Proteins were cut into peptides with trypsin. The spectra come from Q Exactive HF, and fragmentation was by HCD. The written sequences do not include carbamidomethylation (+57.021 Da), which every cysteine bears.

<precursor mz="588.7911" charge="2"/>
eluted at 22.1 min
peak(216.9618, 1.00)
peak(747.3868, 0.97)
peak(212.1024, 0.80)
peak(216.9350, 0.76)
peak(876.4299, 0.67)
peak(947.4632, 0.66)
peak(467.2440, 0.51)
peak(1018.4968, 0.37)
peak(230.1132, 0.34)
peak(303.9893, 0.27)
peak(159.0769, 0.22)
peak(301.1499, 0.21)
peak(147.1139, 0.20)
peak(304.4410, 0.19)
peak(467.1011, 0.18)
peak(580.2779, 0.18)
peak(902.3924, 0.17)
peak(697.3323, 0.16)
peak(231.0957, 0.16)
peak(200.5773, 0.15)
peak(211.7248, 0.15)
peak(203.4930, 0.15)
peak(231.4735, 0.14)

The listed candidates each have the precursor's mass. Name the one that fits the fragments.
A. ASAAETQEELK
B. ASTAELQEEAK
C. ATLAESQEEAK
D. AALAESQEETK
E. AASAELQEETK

It is A, ASAAETQEELK.

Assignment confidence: confident
Identified fragments: 147.1139 y1; 159.0769 b2; 212.1024 b3-H2O; 230.1132 b3; 231.0957 internal-ET; 301.1499 b4; 580.2779 precursor-NH3++; 747.3868 y6; 876.4299 y7; 947.4632 y8; 1018.4968 y9